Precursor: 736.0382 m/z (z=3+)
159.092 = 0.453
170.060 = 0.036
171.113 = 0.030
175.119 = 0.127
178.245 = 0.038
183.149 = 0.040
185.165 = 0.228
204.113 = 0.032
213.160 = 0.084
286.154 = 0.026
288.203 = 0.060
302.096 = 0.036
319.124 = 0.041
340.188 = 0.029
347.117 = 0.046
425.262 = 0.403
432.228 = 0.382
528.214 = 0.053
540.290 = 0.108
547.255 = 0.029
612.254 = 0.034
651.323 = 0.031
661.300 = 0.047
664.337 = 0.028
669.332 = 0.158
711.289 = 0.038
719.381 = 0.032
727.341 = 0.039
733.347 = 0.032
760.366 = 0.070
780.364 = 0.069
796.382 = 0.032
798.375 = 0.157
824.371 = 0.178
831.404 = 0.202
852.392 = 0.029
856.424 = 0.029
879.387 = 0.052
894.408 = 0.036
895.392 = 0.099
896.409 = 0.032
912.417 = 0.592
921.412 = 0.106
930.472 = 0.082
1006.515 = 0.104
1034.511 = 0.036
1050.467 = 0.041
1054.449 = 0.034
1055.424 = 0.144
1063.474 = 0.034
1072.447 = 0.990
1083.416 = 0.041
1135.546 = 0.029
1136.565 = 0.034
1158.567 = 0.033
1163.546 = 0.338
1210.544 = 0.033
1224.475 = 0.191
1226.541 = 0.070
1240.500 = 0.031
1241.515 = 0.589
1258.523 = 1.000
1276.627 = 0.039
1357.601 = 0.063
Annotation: b1 at 171.113, y4 at 432.228, y5 at 547.255, y6 at 661.300, b6 at 664.337, y7 at 760.366, a7 at 796.382, b7 at 824.371, y8 at 831.404, y9 at 930.472, a9 at 1006.515, b9 at 1034.511, b10 at 1163.546, b11 at 1276.627
Potential peptides: {"[Carbamidomethyl]-IAVEHGC[Carbamidomethyl]PLEIVAVNDPGMK": 0.70, "IAVEH[Carbamidomethyl]GC[Carbamidomethyl]PLEIVAVNDPGMK": 0.15}
Same sequence; the site is what is uncertain.
Measured neutral mass: 2205.093 Da

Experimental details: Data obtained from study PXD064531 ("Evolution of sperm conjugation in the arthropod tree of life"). Conditions of this sample: organism: Cuerna striata; material: spermatostyles (pooled from several males); extract: SDS-PAGE gel slice, in-gel tryptic digest; fraction: gel slice 3. Enzymatic digestion was performed using trypsin. The measurements were made on Orbitrap Fusion Lumos.